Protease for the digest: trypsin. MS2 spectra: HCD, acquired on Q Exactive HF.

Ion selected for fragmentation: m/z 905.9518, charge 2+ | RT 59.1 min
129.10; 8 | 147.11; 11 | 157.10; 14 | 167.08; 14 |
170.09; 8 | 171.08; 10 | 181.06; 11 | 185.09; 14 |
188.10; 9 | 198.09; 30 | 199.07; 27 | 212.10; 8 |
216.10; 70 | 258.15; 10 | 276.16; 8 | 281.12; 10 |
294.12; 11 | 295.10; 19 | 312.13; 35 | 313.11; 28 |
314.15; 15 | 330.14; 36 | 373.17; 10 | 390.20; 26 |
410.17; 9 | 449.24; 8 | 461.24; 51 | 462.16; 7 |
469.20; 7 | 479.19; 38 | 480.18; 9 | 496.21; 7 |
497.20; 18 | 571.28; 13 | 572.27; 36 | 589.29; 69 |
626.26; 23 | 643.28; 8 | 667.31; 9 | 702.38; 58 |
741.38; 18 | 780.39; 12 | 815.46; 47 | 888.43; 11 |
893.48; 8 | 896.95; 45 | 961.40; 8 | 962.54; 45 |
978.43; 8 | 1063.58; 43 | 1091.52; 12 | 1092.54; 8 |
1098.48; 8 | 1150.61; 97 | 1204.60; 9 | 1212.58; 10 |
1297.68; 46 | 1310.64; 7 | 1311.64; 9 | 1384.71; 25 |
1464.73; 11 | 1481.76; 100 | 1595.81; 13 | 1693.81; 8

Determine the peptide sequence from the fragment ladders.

Since the precursor at m/z 905.9518 has charge 2+, its neutral mass is 1809.889 Da.

y ions in order from the C-terminus, measured from water plus a proton (19.018):
y1 147.11: +128.09 = K
y2 276.16: +129.05 = E
y3 390.20: +114.04 = N
y4 461.24: +71.04 = A
y5 589.29: +128.05 = Q
y6 702.38: +113.09 = L/I
y7 815.46: +113.08 = L/I
y8 962.54: +147.08 = F
y9 1063.58: +101.04 = T
y10 1150.61: +87.03 = S
y11 1297.68: +147.07 = F
y12 1384.71: +87.03 = S
y13 1481.76: +97.05 = P
y14 1595.81: +114.05 = N
What is left from the last y ion to MH+: 215.09 = a gap that could be N + T, or Q + S

The b ladder begins at 1.007 (a proton) and is read from the N-terminus:
b2 216.10: +215.09 = a gap that could be N + T, or Q + S
b3 330.14: +114.04 = N

From these steps alone: <gap 215.09>NPSFSTFLLQANEK. Mass does not tell L from I, so L stands for either.

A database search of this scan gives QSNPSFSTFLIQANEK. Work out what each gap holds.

- QS: calculated 215.091, observed 215.09
Its calculated mass is 1809.890 Da, and the precursor gives 1809.889.

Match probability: 0.99
Peak assignments: 1481.76 (y13), 1150.61 (y10), 216.10 (b2), 589.29 (y5), 702.38 (y6), 461.24 (y4), 815.46 (y7), 1297.68 (y11), 896.95 (precursor-H2O(2+)), 962.54 (y8), 1063.58 (y9), 330.14 (b3), 572.27 (y5-NH3), 312.13 (b3-H2O), 198.09 (b2-H2O), 313.11 (b3-NH3), 199.07 (b2-NH3), 390.20 (y3), 1384.71 (y12), 497.20 (b5-NH3), 741.38 (y13(2+)), 167.08 (int PS-H2O), 157.10 (int PS-CO), 185.09 (int PS), 571.28 (y5-H2O), 1595.81 (y14), 1091.52 (b10-H2O), 1464.73 (y13-NH3), 147.11 (y1), 373.17 (y3-NH3), 258.15 (y2-H2O), 667.31 (int PSFSTF), 410.17 (b4-NH3), 1204.60 (b11-H2O), 188.10 (a2), 978.43 (b9-H2O), 212.10 (int NP), 129.10 (y1-H2O), 643.28 (b6-H2O), 276.16 (y2), 449.24 (int STFL), 496.21 (b5-H2O)